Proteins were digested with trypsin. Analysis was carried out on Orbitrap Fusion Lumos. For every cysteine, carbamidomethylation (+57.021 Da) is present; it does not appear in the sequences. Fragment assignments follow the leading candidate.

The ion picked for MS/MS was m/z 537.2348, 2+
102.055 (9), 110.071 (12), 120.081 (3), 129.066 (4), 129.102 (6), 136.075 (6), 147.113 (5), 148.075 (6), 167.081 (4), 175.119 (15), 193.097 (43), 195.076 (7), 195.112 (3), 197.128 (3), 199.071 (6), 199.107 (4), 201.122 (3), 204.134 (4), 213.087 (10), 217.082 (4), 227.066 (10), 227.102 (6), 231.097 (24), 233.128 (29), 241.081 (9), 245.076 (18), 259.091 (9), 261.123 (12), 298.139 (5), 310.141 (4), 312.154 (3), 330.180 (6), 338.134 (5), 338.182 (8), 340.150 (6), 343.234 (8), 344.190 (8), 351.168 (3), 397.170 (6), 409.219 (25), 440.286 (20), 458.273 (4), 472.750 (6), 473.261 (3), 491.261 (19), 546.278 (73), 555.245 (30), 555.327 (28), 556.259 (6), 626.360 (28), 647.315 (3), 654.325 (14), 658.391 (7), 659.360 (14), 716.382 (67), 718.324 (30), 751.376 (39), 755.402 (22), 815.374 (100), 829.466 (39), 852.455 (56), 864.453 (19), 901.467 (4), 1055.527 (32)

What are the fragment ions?
y1 at 147.113, y2 at 204.134, y3 at 351.168, y6 at 718.324, y7 at 815.374, b2 at 259.091, y1-H2O at 129.102, y4-CH4SO at 344.190, y5-CH4SO at 491.261, y6-CH4SO at 654.325, y7-CH4SO at 751.376, b2-H2O at 241.081, b3-H2O at 338.134, a1 at 102.055, a2 at 231.097, imm. F at 120.081, imm. Y at 136.075

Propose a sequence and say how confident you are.
EEPYFGM[Oxidation]GK - almost certain

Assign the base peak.
The ion observed at m/z 815.374 is y7. It represents the last 7 residues (PYFGMGK), charge 1+.

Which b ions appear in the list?
b2.

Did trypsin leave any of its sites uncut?
No, none.

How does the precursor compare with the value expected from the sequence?
By calculation the m/z is 537.2341, which means an error of +1.4 ppm.